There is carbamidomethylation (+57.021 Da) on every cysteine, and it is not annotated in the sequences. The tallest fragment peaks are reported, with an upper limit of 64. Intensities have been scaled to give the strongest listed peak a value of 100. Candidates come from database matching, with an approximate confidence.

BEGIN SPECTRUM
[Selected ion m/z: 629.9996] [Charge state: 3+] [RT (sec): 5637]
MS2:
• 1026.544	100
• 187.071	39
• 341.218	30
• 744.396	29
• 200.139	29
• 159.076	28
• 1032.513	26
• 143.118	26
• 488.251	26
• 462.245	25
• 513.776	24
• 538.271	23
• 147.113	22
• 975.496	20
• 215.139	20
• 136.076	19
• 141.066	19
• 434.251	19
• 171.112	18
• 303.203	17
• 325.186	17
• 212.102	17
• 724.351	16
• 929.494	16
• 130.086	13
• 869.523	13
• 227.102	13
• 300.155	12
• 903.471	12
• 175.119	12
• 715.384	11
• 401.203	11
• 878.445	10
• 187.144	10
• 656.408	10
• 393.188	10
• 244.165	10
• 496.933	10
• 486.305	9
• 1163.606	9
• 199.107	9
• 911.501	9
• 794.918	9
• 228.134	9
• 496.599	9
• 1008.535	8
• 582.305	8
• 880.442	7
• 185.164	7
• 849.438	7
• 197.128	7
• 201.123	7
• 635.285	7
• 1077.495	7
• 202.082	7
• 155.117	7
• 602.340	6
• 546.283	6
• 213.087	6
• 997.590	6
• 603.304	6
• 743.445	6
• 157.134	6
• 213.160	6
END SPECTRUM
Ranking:
1. GELTPNLHPPETIADGVK (99%)
Formula: C83H134N22O28
Explained intensity: 40%
Bonds covered: 8 of 17
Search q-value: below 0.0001
Protein match: Serine racemase (Srr, Q9QZX7)
Position in protein: 224-241
Protein's organism: Mus musculus
Stretches of unproven order: G1-E2, P5-L7, P10-D15, G16-V17
Interpreted peaks:
147.113	y1+
303.203	y3+
929.494	y9+
1026.544	y10+
513.776	y10++
1163.606	y11+
582.305	y11++
744.396	y14++
794.918	y15++
187.071	b2+
300.155	b3+
401.203	b4+
130.086	y1-NH3+
1008.535	y10-H2O+
159.076	a2+
325.186	PNL internal
462.245	PNLH internal

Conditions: The specimen is from Mus musculus. The sample: genotype: wild type. Cleaved with trypsin. Fragmentation: HCD; instrument: Q Exactive Plus.